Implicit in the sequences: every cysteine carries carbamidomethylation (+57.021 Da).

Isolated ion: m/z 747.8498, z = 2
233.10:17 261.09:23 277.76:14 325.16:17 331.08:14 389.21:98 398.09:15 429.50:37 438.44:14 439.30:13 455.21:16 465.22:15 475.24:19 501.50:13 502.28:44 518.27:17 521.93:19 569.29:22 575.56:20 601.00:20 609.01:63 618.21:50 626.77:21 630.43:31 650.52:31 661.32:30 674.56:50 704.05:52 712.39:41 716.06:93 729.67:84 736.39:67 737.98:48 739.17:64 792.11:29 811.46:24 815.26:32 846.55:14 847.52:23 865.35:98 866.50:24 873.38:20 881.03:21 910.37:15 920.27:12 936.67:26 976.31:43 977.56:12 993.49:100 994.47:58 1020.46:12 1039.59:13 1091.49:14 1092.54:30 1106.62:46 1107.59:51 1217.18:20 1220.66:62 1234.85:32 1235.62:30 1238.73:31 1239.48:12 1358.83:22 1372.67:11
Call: M[Oxidation]IQIQENM[Oxidation]AEQK [99%]
PTMs: oxidation on M1 and oxidation on M8
Elemental formula: C60H103N17O23S2
Precursor mass error: -0.2 ppm
Explained intensity: 40%
Bonds covered: 10 of 11
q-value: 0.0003
Neutral mass: 1493.685 Da
Residues the ladder does not order: Q11-K12
Peak annotations:
m/z 475.24: y4
m/z 736.39: y6 +NM[Oxidation]
m/z 865.35: y7 +E
m/z 993.49: y8 +Q
m/z 1106.62: y9 +I
m/z 674.56: y11 2+ +IQ
m/z 261.09: b2 +M[Oxidation]I
m/z 389.21: b3 +Q
m/z 502.28: b4 +I
m/z 630.43: b5 +Q
m/z 873.38: b7 +EN
m/z 1020.46: b8 +M[Oxidation]
m/z 1091.49: b9 +A
m/z 1220.66: b10 +E
m/z 233.10: a2
m/z 739.17: parent-H2O 2+
m/z 866.50: y7 isotope
m/z 994.47: y8 isotope

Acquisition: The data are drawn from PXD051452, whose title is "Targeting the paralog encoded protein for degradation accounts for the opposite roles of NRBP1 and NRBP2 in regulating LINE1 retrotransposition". Derived from Homo sapiens. The proteins had been digested by trypsin. MS2 resolution: low (0.5 m/z tolerance).